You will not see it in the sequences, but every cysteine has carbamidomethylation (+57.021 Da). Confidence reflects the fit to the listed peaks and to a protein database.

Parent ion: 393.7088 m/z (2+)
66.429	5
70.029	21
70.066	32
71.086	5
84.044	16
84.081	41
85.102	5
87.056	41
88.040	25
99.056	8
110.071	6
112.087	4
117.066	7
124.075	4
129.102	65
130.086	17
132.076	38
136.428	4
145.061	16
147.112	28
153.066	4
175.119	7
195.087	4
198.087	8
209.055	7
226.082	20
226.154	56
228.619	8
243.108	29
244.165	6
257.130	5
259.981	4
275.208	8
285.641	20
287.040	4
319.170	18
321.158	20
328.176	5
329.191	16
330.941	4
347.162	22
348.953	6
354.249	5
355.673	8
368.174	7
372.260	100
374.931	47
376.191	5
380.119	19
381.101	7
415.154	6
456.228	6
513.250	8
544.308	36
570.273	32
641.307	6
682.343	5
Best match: NQGDPKK, 0.95
PTMs: none
Chemical formula: C32H55N11O12
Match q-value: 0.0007
Precursor neutral mass: 785.403 Da
Annotation: 70.066 is imm. P, 84.044 is imm. Q-NH3, 84.081 is imm. K-NH3, 87.056 is a_1, 88.040 is imm. D, 129.102 is y_1-H2O, 130.086 is y_1-NH3, 147.112 is y_1, 226.082 is b_2-NH3, 243.108 is b_2, 275.208 is y_2, 328.176 is y_6-NH3²⁺, 354.249 is y_3-H2O, 372.260 is y_3, 415.154 is b_4, 544.308 is y_5

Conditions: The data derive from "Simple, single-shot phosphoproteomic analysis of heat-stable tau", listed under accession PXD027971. The study's record names Macaca mulatta and Rattus norvegicus. The study develops an antibody-free, single-shot LC-MS/MS method to profile phosphorylation across the whole heat-stable tau protein, first in young versus aged rat frontal cortex and then in rhesus macaque prefrontal cortex. Macaques of different ages, young (<18 years) and aged (>18 years), including an aged animal with known low tau phosphorylation, were analysed. Each sample was run as total lysate and after TiO2 phosphopeptide enrichment, using either DTT or TCEP reduction. Sample details: material: dorsolateral prefrontal cortex; time: 15.5 years of age; age group: young; extract: heat-stable fraction, total lysate (unenriched). Peptides were produced with trypsin as the protease. Tandem mass spectra were obtained on Q Exactive.